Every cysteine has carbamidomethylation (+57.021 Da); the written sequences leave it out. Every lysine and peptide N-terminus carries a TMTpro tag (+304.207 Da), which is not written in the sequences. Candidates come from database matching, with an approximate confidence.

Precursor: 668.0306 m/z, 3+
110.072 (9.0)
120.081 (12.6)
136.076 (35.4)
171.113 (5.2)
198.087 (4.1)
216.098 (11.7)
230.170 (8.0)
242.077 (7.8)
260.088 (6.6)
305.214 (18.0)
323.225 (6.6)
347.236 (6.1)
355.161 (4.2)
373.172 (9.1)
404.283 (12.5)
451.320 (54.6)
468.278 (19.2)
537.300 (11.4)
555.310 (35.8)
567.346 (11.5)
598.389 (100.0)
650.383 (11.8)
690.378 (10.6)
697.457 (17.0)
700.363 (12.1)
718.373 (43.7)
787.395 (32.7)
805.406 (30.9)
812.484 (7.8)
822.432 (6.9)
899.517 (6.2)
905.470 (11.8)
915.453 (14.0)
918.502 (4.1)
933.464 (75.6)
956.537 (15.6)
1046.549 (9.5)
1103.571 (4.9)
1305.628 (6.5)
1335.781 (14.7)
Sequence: YSYSQIGSDVFK [0.99]
PTMs: only the fixed ones
Chemical formula: C80[13C]14H142N16[15N]4O27
Monoisotopic mass: 2001.0704 Da
Precursor mass error: -0.2 ppm
Explained intensity: 87%
Bond coverage: 11 of 11
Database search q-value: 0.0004
Source protein: Reticulon (RTN4, A0A9F3VZH3)
Assigned peaks:
120.081,imm F
136.076,imm Y
171.113,int. IG
198.087,int. SQ-H2O
216.098,int. SQ
242.077,int. GSD-H2O
260.088,int. GSD
305.214,tag ion
373.172,int. IGSD
451.320,y1
468.278,b1
537.300,b2-H2O
555.310,b2
598.389,y2
690.378,a3
697.457,y3
700.363,b3-H2O
718.373,b3
787.395,b4-H2O
805.406,b4
812.484,y4
899.517,y5
905.470,a5
915.453,b5-H2O
933.464,b5
956.537,y6
1046.549,b6
1103.571,b7
1305.628,b9

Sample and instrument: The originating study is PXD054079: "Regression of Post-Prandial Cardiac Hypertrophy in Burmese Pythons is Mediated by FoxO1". The sample was taken from Python bivittatus. Sample conditions: material: heart ventricle tissue; mixed: pooled feeding timepoints (TMT multiplex). Peptides were generated by digestion with trypsin. Source instrument: Q Exactive HF-X. Note that fragments of known charge are reported as if singly charged.